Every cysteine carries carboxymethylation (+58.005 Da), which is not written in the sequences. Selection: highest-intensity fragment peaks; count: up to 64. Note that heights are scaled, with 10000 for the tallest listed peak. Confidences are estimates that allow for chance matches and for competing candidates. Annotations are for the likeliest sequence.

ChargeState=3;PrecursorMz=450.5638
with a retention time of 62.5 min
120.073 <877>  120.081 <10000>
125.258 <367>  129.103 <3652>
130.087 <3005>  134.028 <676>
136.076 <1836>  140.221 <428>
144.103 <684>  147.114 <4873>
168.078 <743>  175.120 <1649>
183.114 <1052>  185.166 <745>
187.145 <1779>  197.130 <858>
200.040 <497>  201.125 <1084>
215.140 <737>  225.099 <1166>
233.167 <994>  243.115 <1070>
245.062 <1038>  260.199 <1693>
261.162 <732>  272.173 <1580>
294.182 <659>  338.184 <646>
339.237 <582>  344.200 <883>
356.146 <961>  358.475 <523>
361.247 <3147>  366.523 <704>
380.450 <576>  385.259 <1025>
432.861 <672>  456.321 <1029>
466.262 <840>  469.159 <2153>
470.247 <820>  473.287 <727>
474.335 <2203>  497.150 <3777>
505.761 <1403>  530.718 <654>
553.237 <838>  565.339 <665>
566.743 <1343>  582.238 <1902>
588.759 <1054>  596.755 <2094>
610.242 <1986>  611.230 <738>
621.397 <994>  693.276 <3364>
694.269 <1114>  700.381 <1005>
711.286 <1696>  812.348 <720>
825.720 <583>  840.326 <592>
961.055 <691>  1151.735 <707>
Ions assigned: 120.081 Imm-F; 129.103 y_1-H2O; 130.087 y_1-NH3; 147.114 y_1; 260.199 y_2; 338.184 internal-SHI; 356.146 b_6-H2O^2; 361.247 y_3; 456.321 y_4-H2O; 474.335 y_4; 497.150 b_4-H2O; 610.242 b_5-H2O; 621.397 y_5; 711.286 b_6-H2O
Ranking:
#1 ECSHITFLTIK [very strong, 99%]
Modifications: only the fixed ones
Chemical formula: C60H96N14O19S
Error: -0.1 ppm
Backbone bonds with an ion: 5 of 10

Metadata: Species sampled: Mus musculus. Sorted naive CD4+ T cells lysed in RIPA, run into a stacking gel band, reduced, alkylated, trypsin digested; nanoLC (C18, 3 h gradient) on Orbitrap Fusion, HCD. Experimental condition: material: CD4+ T cells. Proteins were digested with trypsin. The mass spectrometer used for acquisition was Orbitrap Fusion.